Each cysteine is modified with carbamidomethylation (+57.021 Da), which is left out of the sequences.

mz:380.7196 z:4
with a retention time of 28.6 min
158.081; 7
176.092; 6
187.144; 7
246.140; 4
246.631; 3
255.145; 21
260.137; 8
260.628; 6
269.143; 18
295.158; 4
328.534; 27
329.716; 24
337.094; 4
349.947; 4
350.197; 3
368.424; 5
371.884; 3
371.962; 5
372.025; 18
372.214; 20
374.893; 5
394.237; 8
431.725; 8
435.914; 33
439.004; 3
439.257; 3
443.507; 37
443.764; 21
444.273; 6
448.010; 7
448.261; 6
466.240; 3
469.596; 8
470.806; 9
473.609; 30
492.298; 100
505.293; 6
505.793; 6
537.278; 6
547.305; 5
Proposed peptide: TIHNAPVELREKL
Conf.: confident, 99%
Modified residues: none
Chemical formula: C67H114N20O20
Precursor mass error: -1.7 ppm
Matched intensity: 59%
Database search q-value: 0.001
From protein: Glutamyl-tRNA reductase (HemA, Q9FPR7)
Position in protein: 88-100
Order not shown by the fragments: H3-N4, P6-V7, L9-L13
Fragment matches:
mz,ion
492.298,y8++
435.914,y11+++
473.609,y12+++
328.534,y8+++
329.716,y5++
372.214,y3-NH3
269.143,b5++
431.725,b8++
260.137,b5-H2O++
394.237,y6++
187.144,a2
537.278,b5
260.628,b5-NH3++
439.257,int(PVEL)
466.240,b4

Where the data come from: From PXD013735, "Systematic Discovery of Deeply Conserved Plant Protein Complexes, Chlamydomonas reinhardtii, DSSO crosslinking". The sample is from Chlamydomonas reinhardtii. Recorded for this sample: run type: fraction series; strain: UTEX 90; material: whole-cell native extract; treatment: DSSO crosslinking (0.5 mM, 1 hour); extract: size exclusion chromatography fraction of native extract; fraction: SEC fraction 14. Peptides were generated by digestion with chymotrypsin. Acquisition: CID on Orbitrap Fusion Lumos.